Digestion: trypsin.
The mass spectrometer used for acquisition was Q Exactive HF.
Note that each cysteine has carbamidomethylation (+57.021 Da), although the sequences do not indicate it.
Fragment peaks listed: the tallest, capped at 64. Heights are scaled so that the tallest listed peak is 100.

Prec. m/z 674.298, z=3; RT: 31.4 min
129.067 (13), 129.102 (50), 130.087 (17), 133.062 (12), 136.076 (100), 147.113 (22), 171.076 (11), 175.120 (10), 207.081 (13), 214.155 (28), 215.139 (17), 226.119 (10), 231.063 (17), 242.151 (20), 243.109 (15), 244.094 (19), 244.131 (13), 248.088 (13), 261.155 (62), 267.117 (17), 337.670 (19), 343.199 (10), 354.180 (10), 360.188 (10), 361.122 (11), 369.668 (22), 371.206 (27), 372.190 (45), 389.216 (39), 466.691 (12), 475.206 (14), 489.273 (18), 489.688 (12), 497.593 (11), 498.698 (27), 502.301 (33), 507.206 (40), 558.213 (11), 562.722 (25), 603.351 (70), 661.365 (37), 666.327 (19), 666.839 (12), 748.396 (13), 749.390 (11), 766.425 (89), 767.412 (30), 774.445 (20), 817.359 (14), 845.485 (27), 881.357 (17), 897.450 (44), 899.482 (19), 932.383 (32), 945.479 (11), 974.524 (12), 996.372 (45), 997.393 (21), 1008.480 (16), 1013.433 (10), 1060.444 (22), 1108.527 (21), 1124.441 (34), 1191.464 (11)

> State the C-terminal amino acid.
K, lysine.

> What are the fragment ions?
y1	147.11
y2	261.16
y3	389.22
y4	502.30
y5	603.35
y7	897.45
b7	881.36
b8	996.37
b8++	498.70
b9	1124.44
b9++	562.72
y1-H2O	129.10
y1-NH3	130.09
y2-NH3	244.13
y3-H2O	371.21
y3-NH3	372.19
y6-H2O	748.40
y6-NH3	749.39
y8-NH3	1008.48
b2-CH4SO	171.08
b7-CH4SO	817.36
b8-CH4SO	932.38
b8-H2O++	489.69
b9-CH4SO	1060.44
a2	207.08
int IQ-CO	214.16
int TI	215.14
int DD	231.06
int IQ	242.15
int QN	243.11
int DQ	244.09
int TIQ	343.20
imm. Y	136.08

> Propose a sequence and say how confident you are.
M[+15.9949]SM[+15.9949]REVDDQMYTIQNK
Probability: 0.99

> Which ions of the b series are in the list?
b7, b8 and b9.

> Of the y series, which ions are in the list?
y1, y2, y3, y4, y5 and y7.

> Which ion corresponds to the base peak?
Ion imm. Y is the peak at m/z 136.076: the immonium ion of tyrosine.

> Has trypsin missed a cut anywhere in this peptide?
After R4; 1 in total.